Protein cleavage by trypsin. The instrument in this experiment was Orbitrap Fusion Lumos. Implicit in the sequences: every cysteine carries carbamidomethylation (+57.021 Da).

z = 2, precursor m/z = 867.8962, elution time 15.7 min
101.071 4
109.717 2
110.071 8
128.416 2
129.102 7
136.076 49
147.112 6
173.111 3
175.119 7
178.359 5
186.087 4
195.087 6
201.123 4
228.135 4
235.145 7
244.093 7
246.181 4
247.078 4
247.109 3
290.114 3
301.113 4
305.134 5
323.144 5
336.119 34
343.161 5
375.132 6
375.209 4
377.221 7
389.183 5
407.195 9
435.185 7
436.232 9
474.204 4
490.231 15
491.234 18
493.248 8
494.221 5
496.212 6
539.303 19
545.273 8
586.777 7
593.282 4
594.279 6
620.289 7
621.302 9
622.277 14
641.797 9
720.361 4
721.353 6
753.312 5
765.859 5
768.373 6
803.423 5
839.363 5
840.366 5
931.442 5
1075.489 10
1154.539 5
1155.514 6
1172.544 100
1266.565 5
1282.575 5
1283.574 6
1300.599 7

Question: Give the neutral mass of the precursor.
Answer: Mass (neutral) 1733.778 Da, computed as (m/z − 1.00728) × 2.

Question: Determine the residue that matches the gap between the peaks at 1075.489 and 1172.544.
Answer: It works out to 97.055, which fits proline (P) (residue mass 97.053).

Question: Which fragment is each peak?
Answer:
y1 175.119
y4 539.303
y6 768.373
y7 931.442
y9 1075.489
y10 1172.544
y10(2+) 586.777
y11 1300.599
b3 336.119
b4 435.185
y10-H2O 1154.539
y10-NH3 1155.514
y11-NH3 1283.574
y11-H2O(2+) 641.797
a4 407.195
VQ internal 228.135
NDL internal 343.161
Imm-Q 101.071
Imm-H 110.071
Imm-Y 136.076

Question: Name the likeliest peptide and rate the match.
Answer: GDYVQPGSYNDLHNR
Confidence in the match: 0.99
Other contenders: nothing close

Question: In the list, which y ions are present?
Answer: y1, y4, y6, y7, y9, y10 and y11.

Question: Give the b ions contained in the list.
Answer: b3 and b4.

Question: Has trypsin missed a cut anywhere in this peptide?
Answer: None present.

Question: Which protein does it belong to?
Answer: DUF3696 domain-containing protein (VC_A0200, Q9KMW6), residues 57 to 71.